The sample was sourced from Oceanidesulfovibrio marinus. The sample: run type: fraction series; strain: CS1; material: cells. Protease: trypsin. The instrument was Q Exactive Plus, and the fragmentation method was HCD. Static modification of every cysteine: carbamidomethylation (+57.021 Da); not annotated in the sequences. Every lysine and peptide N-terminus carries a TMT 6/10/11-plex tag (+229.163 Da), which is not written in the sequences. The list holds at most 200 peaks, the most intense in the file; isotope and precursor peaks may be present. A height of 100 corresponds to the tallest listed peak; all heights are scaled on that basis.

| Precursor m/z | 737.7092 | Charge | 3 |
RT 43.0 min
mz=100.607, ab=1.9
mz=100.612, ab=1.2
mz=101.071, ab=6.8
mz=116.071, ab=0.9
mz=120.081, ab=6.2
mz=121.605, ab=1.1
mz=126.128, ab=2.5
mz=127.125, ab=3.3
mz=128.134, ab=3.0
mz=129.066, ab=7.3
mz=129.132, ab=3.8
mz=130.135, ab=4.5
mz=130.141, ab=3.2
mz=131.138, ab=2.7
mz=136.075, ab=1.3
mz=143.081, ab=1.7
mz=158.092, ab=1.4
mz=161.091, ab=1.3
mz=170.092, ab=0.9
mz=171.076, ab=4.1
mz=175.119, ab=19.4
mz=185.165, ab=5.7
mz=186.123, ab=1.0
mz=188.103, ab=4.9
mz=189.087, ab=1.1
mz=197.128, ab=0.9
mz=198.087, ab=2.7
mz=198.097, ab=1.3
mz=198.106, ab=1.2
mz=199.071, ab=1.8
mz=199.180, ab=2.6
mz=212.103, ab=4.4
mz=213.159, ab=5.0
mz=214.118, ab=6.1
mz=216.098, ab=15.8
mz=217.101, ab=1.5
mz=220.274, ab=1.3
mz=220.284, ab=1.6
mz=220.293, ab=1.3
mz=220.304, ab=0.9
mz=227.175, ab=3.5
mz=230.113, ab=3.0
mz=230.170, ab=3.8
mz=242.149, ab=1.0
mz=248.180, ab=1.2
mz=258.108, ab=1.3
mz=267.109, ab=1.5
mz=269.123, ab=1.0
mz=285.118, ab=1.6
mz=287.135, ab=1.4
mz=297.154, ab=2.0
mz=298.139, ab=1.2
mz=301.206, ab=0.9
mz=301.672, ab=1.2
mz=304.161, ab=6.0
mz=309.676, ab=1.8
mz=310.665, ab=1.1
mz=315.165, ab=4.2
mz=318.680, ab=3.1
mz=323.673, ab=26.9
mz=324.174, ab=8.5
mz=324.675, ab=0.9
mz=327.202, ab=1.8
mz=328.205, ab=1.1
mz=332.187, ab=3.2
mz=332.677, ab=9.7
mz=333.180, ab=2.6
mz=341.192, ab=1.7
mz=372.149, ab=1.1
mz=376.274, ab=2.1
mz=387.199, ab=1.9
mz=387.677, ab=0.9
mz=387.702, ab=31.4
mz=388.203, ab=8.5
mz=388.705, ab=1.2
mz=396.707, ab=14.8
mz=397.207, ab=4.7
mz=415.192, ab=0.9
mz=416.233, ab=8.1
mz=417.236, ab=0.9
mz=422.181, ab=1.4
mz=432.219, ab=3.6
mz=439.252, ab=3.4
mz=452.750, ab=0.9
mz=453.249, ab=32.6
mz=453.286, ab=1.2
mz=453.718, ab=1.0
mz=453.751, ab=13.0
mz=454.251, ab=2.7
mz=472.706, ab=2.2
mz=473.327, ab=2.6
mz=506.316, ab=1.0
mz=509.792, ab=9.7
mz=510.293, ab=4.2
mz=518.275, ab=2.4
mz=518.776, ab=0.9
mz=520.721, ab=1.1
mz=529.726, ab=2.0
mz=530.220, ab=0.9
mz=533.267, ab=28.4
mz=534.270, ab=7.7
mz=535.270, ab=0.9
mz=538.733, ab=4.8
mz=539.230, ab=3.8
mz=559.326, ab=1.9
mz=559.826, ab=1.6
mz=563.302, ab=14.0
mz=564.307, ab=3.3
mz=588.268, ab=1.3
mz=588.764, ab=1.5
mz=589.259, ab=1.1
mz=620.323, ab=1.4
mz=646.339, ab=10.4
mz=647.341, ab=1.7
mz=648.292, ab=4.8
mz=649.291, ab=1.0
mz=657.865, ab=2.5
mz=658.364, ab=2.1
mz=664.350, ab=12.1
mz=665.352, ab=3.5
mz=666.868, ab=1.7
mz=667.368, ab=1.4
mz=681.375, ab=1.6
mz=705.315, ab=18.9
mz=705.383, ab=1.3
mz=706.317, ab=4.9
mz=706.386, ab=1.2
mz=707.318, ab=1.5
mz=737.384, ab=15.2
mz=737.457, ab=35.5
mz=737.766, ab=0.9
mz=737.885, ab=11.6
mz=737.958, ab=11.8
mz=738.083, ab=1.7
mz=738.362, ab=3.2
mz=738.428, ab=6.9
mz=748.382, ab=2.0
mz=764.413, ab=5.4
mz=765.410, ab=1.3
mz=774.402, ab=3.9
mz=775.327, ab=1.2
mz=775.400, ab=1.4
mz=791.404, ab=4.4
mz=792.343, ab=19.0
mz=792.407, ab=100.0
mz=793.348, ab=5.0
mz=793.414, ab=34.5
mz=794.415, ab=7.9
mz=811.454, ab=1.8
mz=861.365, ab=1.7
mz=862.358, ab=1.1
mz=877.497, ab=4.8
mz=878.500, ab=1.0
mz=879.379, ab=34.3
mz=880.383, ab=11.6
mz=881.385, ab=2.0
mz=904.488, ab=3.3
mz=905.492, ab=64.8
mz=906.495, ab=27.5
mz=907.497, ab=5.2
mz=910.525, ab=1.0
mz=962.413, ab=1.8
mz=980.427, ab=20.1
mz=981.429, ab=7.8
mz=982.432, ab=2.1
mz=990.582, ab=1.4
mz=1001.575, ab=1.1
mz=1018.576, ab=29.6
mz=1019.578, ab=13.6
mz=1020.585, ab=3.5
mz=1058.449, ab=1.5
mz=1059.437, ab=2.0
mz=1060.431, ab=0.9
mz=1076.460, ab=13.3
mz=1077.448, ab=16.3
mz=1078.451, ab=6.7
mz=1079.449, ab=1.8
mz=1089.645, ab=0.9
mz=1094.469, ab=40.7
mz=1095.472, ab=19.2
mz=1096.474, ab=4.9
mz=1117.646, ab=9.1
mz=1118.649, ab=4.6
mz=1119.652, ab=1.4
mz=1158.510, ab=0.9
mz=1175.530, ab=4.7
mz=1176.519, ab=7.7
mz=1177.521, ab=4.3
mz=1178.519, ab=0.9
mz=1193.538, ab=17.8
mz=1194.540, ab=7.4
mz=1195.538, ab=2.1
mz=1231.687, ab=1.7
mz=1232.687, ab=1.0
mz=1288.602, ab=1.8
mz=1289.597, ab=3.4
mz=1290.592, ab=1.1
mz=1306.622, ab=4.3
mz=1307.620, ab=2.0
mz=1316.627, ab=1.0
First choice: ADFTQILVNTSSGDTQER - secure
Calculated mass: 2210.1018 Da
Precursor error: +1.8 ppm
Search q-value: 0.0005
Order taken from the database: none
Assignments: b5 (792.407), b6 (905.492), y10 (1094.469), b5 13C (793.414), y8 (879.379), b7 (1018.576), y4 (533.267), b6 13C (906.495), y9 (980.427), y1 (175.119), y10 13C (1095.472), y7 (792.343), y6 (705.315), y11 (1193.538), y10-NH3 (1077.448), internal NT (216.098), b3 (563.302), b7 13C (1019.578), y10-H2O (1076.460), b4 (664.350), y8 13C (880.383), b4-H2O (646.339), b8 (1117.646), b2 (416.233), b5 13C2 (794.415), y9 13C (981.429), y4 13C (534.270), y11-NH3 (1176.519), y11 13C (1194.540), immonium Q (101.071), y10-NH3 13C (1078.451), immonium F (120.081), internal VN (214.118), y2 (304.161), internal LV-CO (185.165), a5 (764.413), b6 13C2 (907.497), y7 13C (793.348), internal LV (213.159), y10 13C2 (1096.474), internal NT-CO (188.103), y6 13C (706.317), y10-H2O(2+) (538.733), y5 (648.292), a6 (877.497), y11-H2O (1175.530), b8 13C (1118.649), reporter (130.135), internal TQ-H2O (212.103), y12 (1306.622), y11-NH3 13C (1177.521), internal VNT (315.165), internal TS-H2O (171.076), b5-H2O (774.402), reporter (129.132), y10-H2O(2+) 13C (539.230), tag ion (230.170), y3 (432.219), b4 13C (665.352), internal IL (227.175), b7 13C2 (1020.585), y12-NH3 (1289.597), reporter (127.125), b3 13C (564.307), reporter (130.141), reporter (128.134), internal TQ (230.113), internal NT-H2O (198.087), reporter (131.138), internal IL-CO (199.180), reporter (126.128), y11 13C2 (1195.538), y9 13C2 (982.432), y8 13C2 (881.385), internal VNT-H2O (297.154), y12 13C (1307.620), y12-H2O (1288.602), y9-H2O (962.413), y10-NH3 13C2 (1079.449), internal LVN (327.202), y8-H2O (861.365), b4-H2O 13C (647.341), b9 (1231.687), y11-NH3(2+) (588.764), internal NT 13C (217.101), y6 13C2 (707.318), b8 13C2 (1119.652), y1-NH3 (158.092), a7 (990.582), y2-NH3 (287.135), b5-H2O 13C (775.400), y11-H2O(2+) (588.268), internal TS-CO (161.091), a5 13C (765.410), internal QE (258.108), y7-NH3 (775.327), y12-NH3 13C (1290.592), internal TS (189.087), b9 13C (1232.687), y5 13C (649.291), a6 13C (878.500), internal VN-CO (186.123), internal QI (242.149), b1 (301.206), y4 13C2 (535.270), b2 13C (417.236), y3-NH3 (415.192), a8 (1089.645), y11-NH3 13C2 (1178.519)